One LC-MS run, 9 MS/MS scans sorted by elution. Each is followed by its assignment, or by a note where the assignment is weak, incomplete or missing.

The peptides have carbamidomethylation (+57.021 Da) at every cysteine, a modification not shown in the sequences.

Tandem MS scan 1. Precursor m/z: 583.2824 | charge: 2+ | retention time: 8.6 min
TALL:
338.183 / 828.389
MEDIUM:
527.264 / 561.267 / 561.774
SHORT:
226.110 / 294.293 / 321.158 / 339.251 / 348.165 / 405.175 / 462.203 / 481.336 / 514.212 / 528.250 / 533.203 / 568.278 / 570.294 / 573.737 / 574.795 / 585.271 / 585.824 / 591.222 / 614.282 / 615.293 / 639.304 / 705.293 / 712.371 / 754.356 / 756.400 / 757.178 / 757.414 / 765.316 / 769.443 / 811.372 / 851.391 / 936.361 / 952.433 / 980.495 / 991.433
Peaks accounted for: 321.158 = y2-NH3, 338.183 = y2, 514.212 = PDSVD internal, 527.264 = b5, 614.282 = b6, 639.304 = y5, 811.372 = b8-NH3, 828.389 = b8, 851.391 = y7, 952.433 = y8, 991.433 = b9
Rank 1: GRTPDSVDYR
Confidence: near certain, 99%

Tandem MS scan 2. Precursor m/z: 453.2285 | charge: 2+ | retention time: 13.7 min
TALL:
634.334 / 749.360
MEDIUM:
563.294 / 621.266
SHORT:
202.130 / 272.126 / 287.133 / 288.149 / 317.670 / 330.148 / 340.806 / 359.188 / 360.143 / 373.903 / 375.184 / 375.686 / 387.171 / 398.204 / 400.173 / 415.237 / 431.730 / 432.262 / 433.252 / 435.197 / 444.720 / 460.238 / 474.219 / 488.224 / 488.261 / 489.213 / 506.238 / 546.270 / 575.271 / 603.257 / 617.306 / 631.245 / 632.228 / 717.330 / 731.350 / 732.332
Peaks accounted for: 272.126 = b2, 288.149 = MR internal, 317.670 = y5++, 359.188 = AMR internal, 375.184 = y6++, 444.720 = parent-NH3++, 546.270 = y4-NH3, 563.294 = y4, 617.306 = y5-NH3, 634.334 = y5, 731.350 = y6-H2O, 732.332 = y6-NH3, 749.360 = y6
Rank 1: [Carbamyl]-IDAMREK
Confidence: likely, 80%

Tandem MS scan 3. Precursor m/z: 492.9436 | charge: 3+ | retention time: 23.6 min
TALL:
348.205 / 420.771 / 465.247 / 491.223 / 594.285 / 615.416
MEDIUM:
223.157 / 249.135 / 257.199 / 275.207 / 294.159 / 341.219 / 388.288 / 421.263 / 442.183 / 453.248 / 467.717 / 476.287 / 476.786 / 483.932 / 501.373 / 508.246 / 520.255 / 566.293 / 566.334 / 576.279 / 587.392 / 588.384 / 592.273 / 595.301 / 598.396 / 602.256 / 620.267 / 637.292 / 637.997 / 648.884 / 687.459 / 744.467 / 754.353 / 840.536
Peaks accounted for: 275.207 = y2, 294.159 = b2, 341.219 = NLI internal, 388.288 = y3, 420.771 = y7++, 476.287 = y8-H2O++, 476.786 = y8-NH3++, 501.373 = y4, 508.246 = b4, 598.396 = y5-NH3, 615.416 = y5, 637.292 = b5, 648.884 = y11++, 840.536 = y7
Rank 1: [Carbamyl]-HLVDEPQNLIKK
Confidence: very likely, 85%

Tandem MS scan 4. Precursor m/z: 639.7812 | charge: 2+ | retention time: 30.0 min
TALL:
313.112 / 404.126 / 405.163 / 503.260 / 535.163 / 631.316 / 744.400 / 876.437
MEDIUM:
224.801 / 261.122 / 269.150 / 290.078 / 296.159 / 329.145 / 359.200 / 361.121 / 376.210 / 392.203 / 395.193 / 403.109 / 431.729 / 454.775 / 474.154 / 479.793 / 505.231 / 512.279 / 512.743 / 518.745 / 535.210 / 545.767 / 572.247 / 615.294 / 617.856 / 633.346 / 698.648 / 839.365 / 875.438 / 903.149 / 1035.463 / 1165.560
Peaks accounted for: 329.145 = QAE internal, 404.126 = b3, 405.163 = CML internal, 503.260 = y4, 535.163 = b4, 631.316 = y5, 744.400 = y6, 875.438 = y7, 1035.463 = y8
Rank 1: [Carbamyl]-AECMLQQAER
Confidence: very likely, 90%

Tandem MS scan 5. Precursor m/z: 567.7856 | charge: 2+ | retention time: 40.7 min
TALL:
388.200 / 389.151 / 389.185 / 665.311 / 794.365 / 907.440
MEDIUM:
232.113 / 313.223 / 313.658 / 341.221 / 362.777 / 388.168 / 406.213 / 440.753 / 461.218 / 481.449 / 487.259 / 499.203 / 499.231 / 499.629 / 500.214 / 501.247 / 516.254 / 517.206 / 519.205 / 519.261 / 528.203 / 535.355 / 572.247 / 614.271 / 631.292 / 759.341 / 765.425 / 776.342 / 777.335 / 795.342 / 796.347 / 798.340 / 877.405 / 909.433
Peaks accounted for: 313.223 = a3, 341.221 = b3, 388.168 = MQQ internal, 388.200 = y3-H2O, 389.151 = EMQ internal, 389.185 = y3-NH3, 406.213 = y3, 487.259 = LLEM internal, 517.206 = EMQQ internal, 519.205 = MQQM internal, 665.311 = y5, 776.342 = y6-H2O, 777.335 = y6-NH3, 794.365 = y6, 907.440 = y7
Rank 1: [Carbamyl]-ALLEMQQMK
Confidence: very likely, 90%

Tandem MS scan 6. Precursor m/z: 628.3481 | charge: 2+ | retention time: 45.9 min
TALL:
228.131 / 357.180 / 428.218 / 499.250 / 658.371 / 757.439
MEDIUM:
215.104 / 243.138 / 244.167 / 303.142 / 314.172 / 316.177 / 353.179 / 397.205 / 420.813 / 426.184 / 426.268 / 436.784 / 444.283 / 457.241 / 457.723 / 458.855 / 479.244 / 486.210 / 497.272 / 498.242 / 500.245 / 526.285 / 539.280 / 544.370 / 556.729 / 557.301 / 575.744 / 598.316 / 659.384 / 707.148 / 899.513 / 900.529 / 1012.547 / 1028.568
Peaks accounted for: 215.104 = VD internal, 228.131 = b2, 244.167 = y2, 314.172 = IEA internal, 357.180 = b3, 426.268 = y4-H2O, 428.218 = b4, 444.283 = y4, 499.250 = b5, 598.316 = b6, 658.371 = y6, 757.439 = y7, 899.513 = y9, 1012.547 = b10, 1028.568 = y10
Rank 1: [Carbamyl]-AIEAAVDVSLPK
Confidence: very likely, 90%

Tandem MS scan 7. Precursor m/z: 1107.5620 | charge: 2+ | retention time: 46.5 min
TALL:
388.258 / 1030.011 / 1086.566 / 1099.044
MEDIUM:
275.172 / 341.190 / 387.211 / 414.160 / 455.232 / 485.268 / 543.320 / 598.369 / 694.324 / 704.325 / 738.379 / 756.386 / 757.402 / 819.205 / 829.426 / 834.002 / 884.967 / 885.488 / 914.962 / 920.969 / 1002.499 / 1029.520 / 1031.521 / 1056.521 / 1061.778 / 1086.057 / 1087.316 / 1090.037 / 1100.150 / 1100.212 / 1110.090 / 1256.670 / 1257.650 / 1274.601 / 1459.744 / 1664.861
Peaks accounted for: 275.172 = y3, 388.258 = y4, 694.324 = b14++, 738.379 = b7-H2O, 756.386 = b7, 1029.520 = y20++, 1056.521 = y10, 1099.044 = parent-NH3++, 1256.670 = y12
Rank 1: [Carbamyl]-IVKGEADAMSLDGGYLYIAGK
Confidence: long shot, 35%

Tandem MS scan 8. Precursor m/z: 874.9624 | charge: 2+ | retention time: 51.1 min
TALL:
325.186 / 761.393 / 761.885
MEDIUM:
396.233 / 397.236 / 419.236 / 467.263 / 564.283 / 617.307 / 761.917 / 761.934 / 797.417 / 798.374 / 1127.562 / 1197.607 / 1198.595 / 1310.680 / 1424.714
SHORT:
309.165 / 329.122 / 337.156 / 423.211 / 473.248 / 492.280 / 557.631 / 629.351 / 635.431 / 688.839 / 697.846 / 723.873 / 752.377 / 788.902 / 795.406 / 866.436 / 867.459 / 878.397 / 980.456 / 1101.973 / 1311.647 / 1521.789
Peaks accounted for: nothing assigned
Rank 1: no confident match

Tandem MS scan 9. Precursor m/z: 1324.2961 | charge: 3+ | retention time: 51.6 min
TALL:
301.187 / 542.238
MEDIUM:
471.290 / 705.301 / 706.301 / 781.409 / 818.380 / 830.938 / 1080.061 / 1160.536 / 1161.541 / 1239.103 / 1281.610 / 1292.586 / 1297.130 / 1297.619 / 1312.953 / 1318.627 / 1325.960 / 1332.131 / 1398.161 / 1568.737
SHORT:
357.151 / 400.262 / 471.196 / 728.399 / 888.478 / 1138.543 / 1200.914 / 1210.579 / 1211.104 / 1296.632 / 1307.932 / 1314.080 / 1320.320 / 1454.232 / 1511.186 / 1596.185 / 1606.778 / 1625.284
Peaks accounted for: 301.187 = y3, 400.262 = y4, 471.290 = y5, 706.301 = b6, 728.399 = y7, 781.409 = y15++, 830.938 = y16++, 1080.061 = y21++, 1161.541 = b10, 1210.579 = y23++, 1239.103 = y24++, 1296.632 = y25++, 1297.130 = y25++ iso1, 1318.627 = parent-NH3+++, 1332.131 = y26++
Rank 1: [Carbamyl]-AGWNAYIDNLM[Oxidation]ADGTCQDAAIVGYKDSPSVWAAVPGK
Confidence: long shot, 30%

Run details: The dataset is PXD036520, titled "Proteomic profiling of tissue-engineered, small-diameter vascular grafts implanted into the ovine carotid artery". The sample analysed here came from Ovis aries. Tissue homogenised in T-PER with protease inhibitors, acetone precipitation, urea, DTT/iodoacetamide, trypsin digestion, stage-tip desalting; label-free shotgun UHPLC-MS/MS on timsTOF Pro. The digesting enzyme was trypsin. Acquisition instrument: timsTOF Pro.